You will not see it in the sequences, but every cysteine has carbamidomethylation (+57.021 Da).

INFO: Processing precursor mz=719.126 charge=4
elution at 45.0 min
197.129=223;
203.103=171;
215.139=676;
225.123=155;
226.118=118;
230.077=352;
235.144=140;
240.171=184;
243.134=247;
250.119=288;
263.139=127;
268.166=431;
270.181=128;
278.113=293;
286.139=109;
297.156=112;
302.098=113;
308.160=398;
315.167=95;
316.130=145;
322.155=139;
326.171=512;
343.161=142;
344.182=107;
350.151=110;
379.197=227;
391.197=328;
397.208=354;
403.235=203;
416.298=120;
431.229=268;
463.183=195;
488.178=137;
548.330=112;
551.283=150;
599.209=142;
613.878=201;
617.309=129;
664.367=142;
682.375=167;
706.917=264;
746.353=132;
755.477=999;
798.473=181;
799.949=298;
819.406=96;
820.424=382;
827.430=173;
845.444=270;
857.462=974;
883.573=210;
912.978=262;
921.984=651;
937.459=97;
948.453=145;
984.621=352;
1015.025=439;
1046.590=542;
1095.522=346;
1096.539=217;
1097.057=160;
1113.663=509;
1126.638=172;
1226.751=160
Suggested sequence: EITAPGLYWEN[Deamidated]GEWIETKPLEIKR
Reliability: 99%
Modified residues: deamidation on N11
Molecular formula: C133H201N31O40
Matched intensity: 65%
Taxon: Thermoclostridium stercorarium
Neutral mass: 2872.475 Da
Residues the ladder does not order: E1-I2, P5-L7, G12-E13, P19-E21, I22-R24
Labelled peaks: 416.298 -> y3, 755.477 -> y6, 883.573 -> y7, 984.621 -> y8, 1113.663 -> y9, 1226.751 -> y10, 613.878 -> y10^2+, 706.917 -> y11^2+, 799.949 -> y13^2+, 857.462 -> y14^2+, 921.984 -> y15^2+, 1015.025 -> y16^2+, 820.424 -> y20^3+, 243.134 -> b2, 344.182 -> b3, 682.375 -> b7, 845.444 -> b8, 548.330 -> y9-H2O^2+, 912.978 -> y15-H2O^2+, 225.123 -> b2-H2O, 326.171 -> b3-H2O, 397.208 -> b4-H2O, 551.283 -> b6-H2O, 664.367 -> b7-H2O, 827.430 -> b8-H2O, 215.139 -> a2, 226.118 -> APG internal, 268.166 -> PGL internal, 302.098 -> EN[Deamidated]G internal, 316.130 -> WE internal, 322.155 -> YW-CO internal, 350.151 -> YW internal, 431.229 -> PGLY internal, 488.178 -> WEN[Deamidated]G internal, 617.309 -> PGLYW internal, 746.353 -> PGLYWE internal

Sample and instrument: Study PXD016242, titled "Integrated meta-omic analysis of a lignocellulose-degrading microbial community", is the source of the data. Sample details: organism: SEM1b microbial consortium (Ruminiclostridium thermocellum, Coprothermobacter proteolyticus, Methanothermobacter thermautotrophicus and others); material: cells from culture; medium: spruce cellulose medium; time: 38 h. Digest: trypsin. MS2 spectra: HCD, acquired on Q Exactive.